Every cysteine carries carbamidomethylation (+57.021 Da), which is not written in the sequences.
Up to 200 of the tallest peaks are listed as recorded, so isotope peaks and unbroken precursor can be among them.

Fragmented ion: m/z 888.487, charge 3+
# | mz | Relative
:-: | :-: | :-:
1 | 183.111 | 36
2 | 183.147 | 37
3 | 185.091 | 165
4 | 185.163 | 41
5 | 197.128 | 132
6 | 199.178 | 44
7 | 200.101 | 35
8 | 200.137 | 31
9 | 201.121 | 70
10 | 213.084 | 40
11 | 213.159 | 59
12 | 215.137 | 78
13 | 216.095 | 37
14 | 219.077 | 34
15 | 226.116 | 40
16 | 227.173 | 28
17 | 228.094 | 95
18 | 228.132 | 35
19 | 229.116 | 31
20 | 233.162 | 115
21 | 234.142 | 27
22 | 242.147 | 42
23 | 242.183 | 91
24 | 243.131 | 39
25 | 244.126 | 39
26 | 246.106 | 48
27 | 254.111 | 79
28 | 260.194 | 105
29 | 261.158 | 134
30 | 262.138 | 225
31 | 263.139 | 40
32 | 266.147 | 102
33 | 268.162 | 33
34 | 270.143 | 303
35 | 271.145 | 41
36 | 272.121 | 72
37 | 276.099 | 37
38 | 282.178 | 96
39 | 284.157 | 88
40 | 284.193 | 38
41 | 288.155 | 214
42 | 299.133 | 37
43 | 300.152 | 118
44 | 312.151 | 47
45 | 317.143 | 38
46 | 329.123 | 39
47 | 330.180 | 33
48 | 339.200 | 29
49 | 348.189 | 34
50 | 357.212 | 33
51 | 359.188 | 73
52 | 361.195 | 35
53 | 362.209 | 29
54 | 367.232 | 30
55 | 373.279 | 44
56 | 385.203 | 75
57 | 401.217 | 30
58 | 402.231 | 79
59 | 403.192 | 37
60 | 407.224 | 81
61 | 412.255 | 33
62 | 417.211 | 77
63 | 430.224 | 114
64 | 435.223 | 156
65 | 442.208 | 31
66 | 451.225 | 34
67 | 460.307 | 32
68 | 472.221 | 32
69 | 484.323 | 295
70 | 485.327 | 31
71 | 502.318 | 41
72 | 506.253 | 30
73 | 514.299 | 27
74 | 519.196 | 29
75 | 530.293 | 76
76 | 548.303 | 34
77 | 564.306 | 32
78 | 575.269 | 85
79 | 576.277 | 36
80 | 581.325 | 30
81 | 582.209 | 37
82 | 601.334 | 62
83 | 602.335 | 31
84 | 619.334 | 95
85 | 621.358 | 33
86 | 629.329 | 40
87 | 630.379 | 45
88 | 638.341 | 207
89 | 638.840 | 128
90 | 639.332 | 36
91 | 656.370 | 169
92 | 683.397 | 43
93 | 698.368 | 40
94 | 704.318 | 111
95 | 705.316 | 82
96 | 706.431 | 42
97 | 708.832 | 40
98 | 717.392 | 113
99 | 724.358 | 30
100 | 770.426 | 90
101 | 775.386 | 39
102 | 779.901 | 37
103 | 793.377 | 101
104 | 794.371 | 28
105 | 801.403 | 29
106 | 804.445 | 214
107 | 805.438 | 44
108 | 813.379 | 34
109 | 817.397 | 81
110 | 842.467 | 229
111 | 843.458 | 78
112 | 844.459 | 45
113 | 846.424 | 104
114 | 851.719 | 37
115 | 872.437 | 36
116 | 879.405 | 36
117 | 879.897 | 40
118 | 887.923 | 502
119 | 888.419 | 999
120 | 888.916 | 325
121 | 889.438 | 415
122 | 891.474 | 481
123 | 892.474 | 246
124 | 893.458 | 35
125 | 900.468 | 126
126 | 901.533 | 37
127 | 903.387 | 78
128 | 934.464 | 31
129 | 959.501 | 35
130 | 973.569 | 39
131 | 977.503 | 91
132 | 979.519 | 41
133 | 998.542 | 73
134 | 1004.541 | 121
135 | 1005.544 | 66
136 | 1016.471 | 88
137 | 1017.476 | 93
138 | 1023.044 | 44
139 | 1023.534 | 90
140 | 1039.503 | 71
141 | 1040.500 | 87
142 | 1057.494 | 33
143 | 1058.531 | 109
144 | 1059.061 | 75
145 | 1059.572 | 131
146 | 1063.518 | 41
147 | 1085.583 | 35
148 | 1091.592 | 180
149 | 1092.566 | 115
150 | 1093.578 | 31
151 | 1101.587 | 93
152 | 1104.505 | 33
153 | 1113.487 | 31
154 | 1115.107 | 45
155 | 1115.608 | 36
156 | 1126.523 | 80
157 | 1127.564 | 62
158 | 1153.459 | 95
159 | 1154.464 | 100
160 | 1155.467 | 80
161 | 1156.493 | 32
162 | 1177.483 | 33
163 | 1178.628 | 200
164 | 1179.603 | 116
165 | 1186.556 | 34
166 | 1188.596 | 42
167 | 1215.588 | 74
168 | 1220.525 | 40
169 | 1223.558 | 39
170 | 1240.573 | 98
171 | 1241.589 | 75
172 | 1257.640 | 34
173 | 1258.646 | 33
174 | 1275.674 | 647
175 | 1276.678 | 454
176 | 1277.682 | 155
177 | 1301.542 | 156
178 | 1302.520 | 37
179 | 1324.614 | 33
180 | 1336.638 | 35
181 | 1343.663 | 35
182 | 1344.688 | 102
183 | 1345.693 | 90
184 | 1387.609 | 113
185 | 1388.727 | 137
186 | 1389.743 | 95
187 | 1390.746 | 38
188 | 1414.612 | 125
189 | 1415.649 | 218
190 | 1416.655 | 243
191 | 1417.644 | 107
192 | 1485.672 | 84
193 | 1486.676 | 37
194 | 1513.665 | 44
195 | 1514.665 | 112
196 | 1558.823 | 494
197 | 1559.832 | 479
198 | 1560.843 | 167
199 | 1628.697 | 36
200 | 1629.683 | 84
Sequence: SSLFLASSALKPSVPSSLSSSQEILK (99%)
Molecular formula: C118H199N29O40; Explained intensity: 36%; Cleavages seen: 15 of 25; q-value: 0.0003; Organism: Mus musculus; Neutral mass: 2662.439 Da; Residues the ladder does not order: S1-L3, S7-K11, P12-V14, L25-K26
Assignments: 242.183 (y2-H2O), 246.106 (ASS internal), 254.111 (PSS-H2O internal), 260.194 (y2), 266.147 (PSV-H2O internal), 270.143 (b3-H2O), 271.145 (b3-H2O isotope), 272.121 (PSS internal), 284.157 (PSV internal), 288.155 (b3), 317.143 (ASSA internal), 330.180 (SLF-H2O internal), 348.189 (SLF internal), 359.188 (LASS internal), 373.279 (y3), 385.203 (PSSL internal), 407.224 (a4), 412.255 (KPSV internal), 417.211 (b4-H2O), 435.223 (b4), 502.318 (y4), 530.293 (b5-H2O), 548.303 (b5), 601.334 (b6-H2O), 602.335 (b6-H2O isotope), 619.334 (b6), 629.329 (y12-H2O++), 630.379 (y5), 638.341 (y12++), 638.840 (y12++ isotope), 775.386 (b8-H2O), 804.445 (y7), 846.424 (b9-H2O), 891.474 (y8), 892.474 (y8 isotope), 959.501 (b10-H2O), 1004.541 (y9), 1005.544 (y9 isotope), 1023.044 (y20++), 1091.592 (y10), 1115.107 (y22++), 1115.608 (y22++ isotope), 1178.628 (y11), 1275.674 (y12), 1276.678 (y12 isotope), 1277.682 (y12 2nd isotope), 1558.823 (y15), 1559.832 (y15 isotope), 1560.843 (y15 2nd isotope)
Another precursor seems to contribute: AVEIYASVAQLTPVDSEALENEANK [z=3] - 300.152 (b3), 704.318 (y6), 817.397 (y7), 1017.476 (y9), 1104.505 (y10)

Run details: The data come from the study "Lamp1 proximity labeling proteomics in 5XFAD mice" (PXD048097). The biological material was derived from Mus musculus. Recorded for this sample: treatment: proximity labeling with Lamp1 bait. The protein sample was treated with trypsin for digestion. Mass spectrometer: Q Exactive. Fragmentation method: HCD.